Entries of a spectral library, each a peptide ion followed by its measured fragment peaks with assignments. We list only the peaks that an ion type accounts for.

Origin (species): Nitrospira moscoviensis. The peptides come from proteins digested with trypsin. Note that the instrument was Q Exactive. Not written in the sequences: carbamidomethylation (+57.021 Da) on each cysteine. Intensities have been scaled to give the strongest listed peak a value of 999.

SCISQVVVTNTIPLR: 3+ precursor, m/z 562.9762
158.091 179 y1-17
173.127 272 IS-28 internal
175.118 956 y1
183.111 139 IS-18 internal
183.148 221 IP-28 internal
187.143 487 TI-28 internal
201.122 228 IS internal
211.142 123 IP internal
215.138 130 TI internal
216.097 661 SQ internal
220.073 132 a2
248.068 806 b2
297.155 136 SQV-18 internal
311.170 131 ISQ-18 internal
315.164 319 SQV internal
329.182 127 ISQ internal
361.153 272 b3
368.228 382 y3-17
385.254 999 y3
414.234 181 SQVV internal
430.175 171 b4-18
498.337 289 y4
558.233 161 b5-18
576.242 209 b5
599.383 354 y5
657.304 134 b6-18
675.312 385 b6
696.402 126 y6-17
713.423 543 y6
796.459 150 y7-18
797.456 205 y7-17
814.477 892 y7
895.528 152 y8-18
913.538 517 y8
Conf.: confident, 99%

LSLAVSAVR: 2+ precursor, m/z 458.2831
72.081 181 immonium V
86.097 999 immonium L/I
129.111 26 immonium R
157.132 49 LA-28 internal
158.092 32 y1-17
173.128 122 a2
175.118 91 y1
185.127 22 LA internal
201.122 83 b2
254.149 25 SLA-18 internal
272.159 25 SLA internal
296.195 42 b3-18
432.255 76 y4
531.327 112 y5
602.358 181 y6
715.432 65 y7
802.478 52 y8
Conf.: confident, 99%

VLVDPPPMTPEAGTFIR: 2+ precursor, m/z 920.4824
167.117 77 PP-28 internal
175.118 78 y1
185.091 79 DP-28 internal
185.164 483 a2
195.112 108 PP internal
201.105 53 PM-28 internal
213.086 61 DP internal
213.159 437 b2
229.099 84 PM internal
233.093 21 MT internal
310.140 40 DPP internal
312.156 50 VDP internal
312.227 26 b3
326.151 36 PPM internal
328.184 83 LVD internal
330.147 105 PMT internal
423.201 35 PPPM internal
425.237 32 LVDP internal
427.198 67 PPMT internal
427.254 55 b4
445.736 41 y8^2
487.255 24 y9-18^2
496.257 44 y9^2
593.338 37 y5
601.301 48 y11-18^2
610.307 103 y11^2
621.356 27 b6
649.827 62 y12-18^2
658.833 999 y12^2
664.374 125 y6
698.352 19 y13-18^2
707.359 340 y13^2
793.416 21 y7
890.467 504 y8
991.513 151 y9
1122.548 80 y10
1219.607 497 y11
1298.639 26 y12-18
1299.637 28 y12-17
1316.658 381 y12
1396.682 25 y13-17
1413.712 456 y13
Conf.: confident, 99%

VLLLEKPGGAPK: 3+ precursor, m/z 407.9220
86.097 999 immonium L/I
102.055 38 immonium E
129.102 432 y1-18
130.086 137 y1-17
147.112 259 y1
185.164 368 a2
199.179 290 LL-28 internal
212.102 25 PGG internal
213.159 92 b2
226.117 29 GAP internal
226.154 47 y2-18
227.174 123 LL internal
244.164 158 y2
263.652 27 y6^2
283.139 90 PGGA internal
327.697 47 y7^2
383.214 25 y8-18^2
448.765 52 y9^2
526.296 288 y6
654.389 53 y7
765.417 38 y8-18
783.429 80 y8
Conf.: confident, 99%

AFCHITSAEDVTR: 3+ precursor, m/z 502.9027
110.071 454 immonium H
120.080 999 immonium F
131.081 114 SA-28 internal
133.042 73 immonium C(cam)
158.092 101 y1-17
159.076 88 SA internal
173.092 86 AE-28 internal
175.118 431 y1
191.117 626 a2
201.086 79 AE internal
219.112 100 b2
223.154 117 HI-28 internal
251.149 119 HI internal
259.140 161 y2-17
270.101 96 CH-28 internal
276.165 391 y2
298.095 511 CH internal
375.233 548 y3
379.142 52 b3
411.179 184 CHI internal
445.161 124 FCH internal
488.206 114 a4
490.260 673 y4
512.227 63 CHIT internal
516.200 165 b4
601.290 231 y5-18
619.301 402 y5
629.281 153 b5
690.339 163 y6
730.325 45 b6
777.369 239 y7
799.350 60 b7-18
860.414 58 y8-18
878.417 308 y8
991.502 178 y9
Conf.: confident, 99%